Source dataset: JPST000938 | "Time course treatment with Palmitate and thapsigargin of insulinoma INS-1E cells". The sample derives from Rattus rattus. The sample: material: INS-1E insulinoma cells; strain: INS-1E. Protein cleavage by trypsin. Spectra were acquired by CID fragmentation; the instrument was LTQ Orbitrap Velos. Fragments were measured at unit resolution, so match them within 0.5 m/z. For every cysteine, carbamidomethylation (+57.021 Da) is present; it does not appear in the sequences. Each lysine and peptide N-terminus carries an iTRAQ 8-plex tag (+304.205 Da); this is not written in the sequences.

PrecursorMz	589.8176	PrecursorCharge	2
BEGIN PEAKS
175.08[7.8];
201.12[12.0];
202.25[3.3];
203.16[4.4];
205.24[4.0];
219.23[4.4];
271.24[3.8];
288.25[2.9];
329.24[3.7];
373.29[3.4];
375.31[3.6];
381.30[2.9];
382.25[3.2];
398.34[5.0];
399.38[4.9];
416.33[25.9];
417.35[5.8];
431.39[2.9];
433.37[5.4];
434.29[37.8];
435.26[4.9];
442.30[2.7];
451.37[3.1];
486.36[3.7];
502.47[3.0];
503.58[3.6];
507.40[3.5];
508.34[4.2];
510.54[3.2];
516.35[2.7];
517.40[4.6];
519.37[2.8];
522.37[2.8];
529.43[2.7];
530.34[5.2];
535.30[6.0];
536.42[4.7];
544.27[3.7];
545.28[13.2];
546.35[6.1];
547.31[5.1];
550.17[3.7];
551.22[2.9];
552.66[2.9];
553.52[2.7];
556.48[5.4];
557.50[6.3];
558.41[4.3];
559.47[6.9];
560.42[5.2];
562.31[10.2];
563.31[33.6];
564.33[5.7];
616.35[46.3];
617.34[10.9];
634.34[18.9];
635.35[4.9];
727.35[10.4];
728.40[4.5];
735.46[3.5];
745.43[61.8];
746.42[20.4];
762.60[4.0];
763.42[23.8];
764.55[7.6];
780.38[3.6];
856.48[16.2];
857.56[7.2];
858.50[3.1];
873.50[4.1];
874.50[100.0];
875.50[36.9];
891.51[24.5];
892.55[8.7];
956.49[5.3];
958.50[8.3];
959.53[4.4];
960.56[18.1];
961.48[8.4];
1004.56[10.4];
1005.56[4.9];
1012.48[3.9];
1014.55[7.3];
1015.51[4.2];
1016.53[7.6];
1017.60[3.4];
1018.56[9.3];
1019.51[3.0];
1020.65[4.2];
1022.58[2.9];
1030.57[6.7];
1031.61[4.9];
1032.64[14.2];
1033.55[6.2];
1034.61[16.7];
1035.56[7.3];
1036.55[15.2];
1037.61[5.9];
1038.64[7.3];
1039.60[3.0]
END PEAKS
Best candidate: EEAEQIR (more likely than not, 80%); else EEAEQLR (less likely, 20%)
Mass alone cannot separate the I and L versions.
Interpreted peaks under the best match:
b_5-17	874.50
y_6	745.43
y_5	616.35
b_1	434.29
b_5-17 M+1	875.50
b_2	563.31
y_3	416.33
b_5	891.51
b_4	763.42
y_6 M+1	746.42
b_3	634.34
b_2-18 or y_4	545.28
y_5 M+1	617.34
y_6-18	727.35
b_6	1004.56
b_5 M+1	892.55
y_1	175.08
b_4 M+1	764.55
a_2	535.30
y_3 M+1	417.35
b_2 M+1	564.33
b_1 M+1	435.26
b_3 M+1	635.35
b_6 M+1	1005.56
b_5-18	873.50
y_2-17	271.24
y_2	288.25